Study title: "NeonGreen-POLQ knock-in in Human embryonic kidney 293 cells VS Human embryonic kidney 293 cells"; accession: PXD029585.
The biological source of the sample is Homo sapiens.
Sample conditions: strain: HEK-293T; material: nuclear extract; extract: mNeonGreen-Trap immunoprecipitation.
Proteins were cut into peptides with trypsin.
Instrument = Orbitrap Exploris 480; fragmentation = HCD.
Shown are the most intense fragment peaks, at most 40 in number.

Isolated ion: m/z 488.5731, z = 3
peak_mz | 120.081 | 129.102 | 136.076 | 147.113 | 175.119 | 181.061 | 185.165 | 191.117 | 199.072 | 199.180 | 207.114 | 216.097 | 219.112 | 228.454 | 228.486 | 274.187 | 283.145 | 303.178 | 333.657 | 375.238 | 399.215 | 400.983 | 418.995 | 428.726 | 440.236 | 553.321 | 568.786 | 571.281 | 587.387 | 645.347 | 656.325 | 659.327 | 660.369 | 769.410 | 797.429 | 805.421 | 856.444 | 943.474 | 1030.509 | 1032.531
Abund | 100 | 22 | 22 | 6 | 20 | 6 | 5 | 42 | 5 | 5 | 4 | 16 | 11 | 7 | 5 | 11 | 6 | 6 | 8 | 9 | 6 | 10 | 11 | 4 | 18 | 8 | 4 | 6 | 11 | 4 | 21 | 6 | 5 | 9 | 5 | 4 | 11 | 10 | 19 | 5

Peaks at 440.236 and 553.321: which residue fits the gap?
The step is 113.085; leucine or isoleucine (L/I) has residue mass 113.084 and matches it.

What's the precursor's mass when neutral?
1462.697 Da, i.e. (m/z − 1.00728) × 3.

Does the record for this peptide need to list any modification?
No, nothing to report.

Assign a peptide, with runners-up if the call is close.
AFSQSSSLCIHQR
Assignment confidence: 99%

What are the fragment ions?
imm. F 120.081, y1 175.119, a2 191.117, internal SQ 216.097, b2 219.112, y2 303.178, y7(2+) 428.726, y3 440.236, y4 553.321, y5 656.325, y6 769.410, y7 856.444, y8 943.474, y9 1030.509

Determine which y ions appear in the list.
y1, y2, y3, y4, y5, y6, y7, y8 and y9.

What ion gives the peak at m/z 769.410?
That peak, m/z 769.410, is y6: the last 6 residues (LCIHQR), charge 1+.

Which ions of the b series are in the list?
b2.